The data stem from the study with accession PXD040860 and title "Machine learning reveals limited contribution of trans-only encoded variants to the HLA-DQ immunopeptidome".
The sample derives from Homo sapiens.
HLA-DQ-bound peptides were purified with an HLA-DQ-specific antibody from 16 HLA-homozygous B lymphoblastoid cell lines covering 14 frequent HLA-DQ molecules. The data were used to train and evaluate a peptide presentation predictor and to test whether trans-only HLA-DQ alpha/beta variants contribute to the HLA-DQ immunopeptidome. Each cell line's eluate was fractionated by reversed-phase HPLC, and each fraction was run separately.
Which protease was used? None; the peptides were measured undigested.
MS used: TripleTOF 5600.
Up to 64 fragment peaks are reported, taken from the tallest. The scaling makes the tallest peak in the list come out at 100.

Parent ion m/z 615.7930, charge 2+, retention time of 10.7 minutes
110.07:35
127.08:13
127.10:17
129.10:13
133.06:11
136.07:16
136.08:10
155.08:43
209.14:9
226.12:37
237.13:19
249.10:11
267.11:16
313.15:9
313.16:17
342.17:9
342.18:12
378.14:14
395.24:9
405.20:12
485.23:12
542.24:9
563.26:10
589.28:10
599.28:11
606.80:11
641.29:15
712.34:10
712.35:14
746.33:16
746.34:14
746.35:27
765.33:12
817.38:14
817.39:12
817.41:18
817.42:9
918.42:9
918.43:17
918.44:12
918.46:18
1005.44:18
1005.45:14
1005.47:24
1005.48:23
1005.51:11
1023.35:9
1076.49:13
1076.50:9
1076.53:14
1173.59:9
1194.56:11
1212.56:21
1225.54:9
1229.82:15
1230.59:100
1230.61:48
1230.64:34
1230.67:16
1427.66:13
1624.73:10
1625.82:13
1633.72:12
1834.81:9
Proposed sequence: GPASTAFQEHVS
Conf.: almost certain
Molecular formula: C53H79N15O19; Calculated monoisotopic mass: 1229.5677 Da; Precursor mass error: +3.1 ppm; Share of listed intensity explained: 25%; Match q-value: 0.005; From protein: Lanosterol synthase (LSS, P48449); Position in protein: 352-363; Taxon: Homo sapiens; Neutral mass: 1229.571 Da; Stretches of unproven order: G1-P2, Q8-E9, H10-V11
Interpreted peaks:
ion	m/z
imm(H)	110.07
a2	127.08
b2	155.08
b3	226.12
b4	313.15
y3	342.17
b6	485.23
b11(2+)	563.26
y5	599.28
y6	746.35
y7	817.39
y8	918.43
y9	1005.47
y10	1076.50